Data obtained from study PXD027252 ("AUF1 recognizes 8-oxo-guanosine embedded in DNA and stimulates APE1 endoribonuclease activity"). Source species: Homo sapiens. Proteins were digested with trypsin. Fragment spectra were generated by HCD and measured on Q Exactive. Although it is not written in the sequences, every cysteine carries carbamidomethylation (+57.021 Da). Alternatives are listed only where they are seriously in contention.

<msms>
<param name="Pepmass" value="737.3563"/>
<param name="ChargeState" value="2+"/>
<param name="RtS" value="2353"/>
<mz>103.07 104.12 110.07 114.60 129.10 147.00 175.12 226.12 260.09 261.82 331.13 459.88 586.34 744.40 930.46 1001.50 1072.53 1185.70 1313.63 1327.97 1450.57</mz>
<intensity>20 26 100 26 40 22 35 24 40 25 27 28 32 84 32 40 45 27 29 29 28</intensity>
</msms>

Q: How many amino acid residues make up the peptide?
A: It has 16 residues.

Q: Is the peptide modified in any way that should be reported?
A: No, none to report.

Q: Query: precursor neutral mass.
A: Using (m/z − 1.00728) × 2, the mass is 1472.698 Da.

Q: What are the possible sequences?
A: SGDAAAAADASPSLNR
ID confidence: very strong

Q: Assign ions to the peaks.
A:
744.40  y7+
1072.53  y11+
260.09  b3+
1001.50  y10+
175.12  y1+
930.46  y9+
586.34  y5+
331.13  b4+

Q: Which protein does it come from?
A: Erythroid differentiation-related factor 1 (EDRF1, Q3B7T1), residues 1134 to 1149.

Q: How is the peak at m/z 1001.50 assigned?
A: That's y10+ at m/z 1001.50, in other words the last 10 residues (AADASPSLNR), charge 1+.